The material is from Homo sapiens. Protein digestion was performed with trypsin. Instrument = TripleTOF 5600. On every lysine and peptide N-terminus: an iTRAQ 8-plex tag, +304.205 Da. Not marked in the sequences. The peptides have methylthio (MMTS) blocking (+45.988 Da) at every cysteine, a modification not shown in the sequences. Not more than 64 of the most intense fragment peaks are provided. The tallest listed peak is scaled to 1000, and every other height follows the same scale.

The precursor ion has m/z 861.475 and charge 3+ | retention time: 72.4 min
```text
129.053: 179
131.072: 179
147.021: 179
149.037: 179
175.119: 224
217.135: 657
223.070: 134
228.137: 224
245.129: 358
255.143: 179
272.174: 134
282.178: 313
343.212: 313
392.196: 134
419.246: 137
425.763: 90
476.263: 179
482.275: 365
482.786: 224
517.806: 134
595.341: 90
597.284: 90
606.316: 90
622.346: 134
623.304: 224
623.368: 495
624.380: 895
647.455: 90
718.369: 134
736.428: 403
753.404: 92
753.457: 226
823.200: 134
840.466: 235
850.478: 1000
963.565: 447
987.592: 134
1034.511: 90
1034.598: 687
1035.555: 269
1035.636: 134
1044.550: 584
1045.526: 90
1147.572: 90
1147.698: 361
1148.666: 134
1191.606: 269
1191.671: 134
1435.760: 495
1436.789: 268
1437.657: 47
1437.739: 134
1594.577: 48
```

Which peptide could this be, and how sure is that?
1. NGFLNLALPFFGFSEPLAAPR | secure

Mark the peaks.
y1 (175.12), int PF-CO (217.14), int LN (228.14), int PF (245.13), y2-NH3 (255.14), y2 (272.17), y3 (343.21), int PFF (392.20), a3 (595.34), b3-NH3 (606.32), y6 (624.38), y13²⁺ (718.37), b4 (736.43), y8 (840.47), b5 (850.48), b6 (963.57), b7 (1034.60), y10 (1044.55), b8 (1147.70), y11 (1191.61), y13 (1435.76)

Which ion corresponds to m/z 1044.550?
You are looking at y10 at m/z 1044.550, which corresponds to the last 10 residues (GFSEPLAAPR), charge 1+.

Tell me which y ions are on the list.
y1, y2, y3, y6, y8, y10, y11 and y13.

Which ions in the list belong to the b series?
b4, b5, b6, b7 and b8.

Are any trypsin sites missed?
Missed cleavages: none.